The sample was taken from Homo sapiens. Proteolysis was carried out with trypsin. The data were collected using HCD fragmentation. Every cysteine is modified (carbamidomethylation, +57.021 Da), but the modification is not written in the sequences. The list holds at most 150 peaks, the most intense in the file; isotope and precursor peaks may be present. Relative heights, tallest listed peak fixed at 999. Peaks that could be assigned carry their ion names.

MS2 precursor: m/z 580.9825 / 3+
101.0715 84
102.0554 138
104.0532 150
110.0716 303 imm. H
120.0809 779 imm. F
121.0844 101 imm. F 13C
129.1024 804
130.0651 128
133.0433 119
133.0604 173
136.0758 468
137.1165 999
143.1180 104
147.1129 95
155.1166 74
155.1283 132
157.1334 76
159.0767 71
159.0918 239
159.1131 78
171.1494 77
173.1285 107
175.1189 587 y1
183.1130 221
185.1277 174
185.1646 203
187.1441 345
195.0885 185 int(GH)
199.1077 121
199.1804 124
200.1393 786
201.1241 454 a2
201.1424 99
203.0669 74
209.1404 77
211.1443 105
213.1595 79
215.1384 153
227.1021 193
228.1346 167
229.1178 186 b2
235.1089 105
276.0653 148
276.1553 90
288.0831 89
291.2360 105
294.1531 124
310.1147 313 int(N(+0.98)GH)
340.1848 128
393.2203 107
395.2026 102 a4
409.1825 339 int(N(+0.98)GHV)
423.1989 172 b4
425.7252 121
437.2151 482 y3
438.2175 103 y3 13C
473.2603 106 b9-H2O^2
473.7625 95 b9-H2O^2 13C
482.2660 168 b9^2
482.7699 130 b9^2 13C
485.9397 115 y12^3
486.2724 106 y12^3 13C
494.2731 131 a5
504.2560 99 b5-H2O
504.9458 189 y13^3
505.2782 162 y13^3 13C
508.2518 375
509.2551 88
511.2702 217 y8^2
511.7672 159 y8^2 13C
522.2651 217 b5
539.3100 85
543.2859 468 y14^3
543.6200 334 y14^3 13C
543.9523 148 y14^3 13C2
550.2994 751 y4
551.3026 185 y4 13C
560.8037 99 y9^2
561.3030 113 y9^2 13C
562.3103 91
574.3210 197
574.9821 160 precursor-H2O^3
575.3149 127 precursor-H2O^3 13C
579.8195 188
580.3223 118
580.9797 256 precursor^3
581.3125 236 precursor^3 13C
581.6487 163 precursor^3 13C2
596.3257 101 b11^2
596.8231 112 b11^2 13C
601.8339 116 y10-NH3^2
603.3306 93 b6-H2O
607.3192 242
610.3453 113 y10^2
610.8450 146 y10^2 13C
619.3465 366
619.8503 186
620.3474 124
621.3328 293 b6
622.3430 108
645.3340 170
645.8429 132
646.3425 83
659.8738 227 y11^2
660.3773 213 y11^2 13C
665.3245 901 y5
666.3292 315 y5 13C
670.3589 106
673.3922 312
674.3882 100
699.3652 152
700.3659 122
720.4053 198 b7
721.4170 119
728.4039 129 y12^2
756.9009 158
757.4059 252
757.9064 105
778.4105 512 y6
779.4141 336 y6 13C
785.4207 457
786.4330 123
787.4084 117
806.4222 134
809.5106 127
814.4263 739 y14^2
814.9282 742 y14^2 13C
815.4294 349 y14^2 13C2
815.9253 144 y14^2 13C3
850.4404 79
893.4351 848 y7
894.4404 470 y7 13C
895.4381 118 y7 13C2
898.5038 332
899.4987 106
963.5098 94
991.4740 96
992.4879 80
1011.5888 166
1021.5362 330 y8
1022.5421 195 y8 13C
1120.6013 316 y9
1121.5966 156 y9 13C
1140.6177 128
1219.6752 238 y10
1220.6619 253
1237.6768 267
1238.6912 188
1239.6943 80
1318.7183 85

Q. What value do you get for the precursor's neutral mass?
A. The m/z less the proton mass (1.00728), all multiplied by 3, is 1739.926 Da.

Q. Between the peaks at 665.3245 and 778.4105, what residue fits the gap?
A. The residue mass of leucine or isoleucine (L/I) is 113.0841, which matches the gap of 113.0860.

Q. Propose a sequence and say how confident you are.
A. LN(+0.98)GHVVVKDLDIFDR
Match probability: 0.99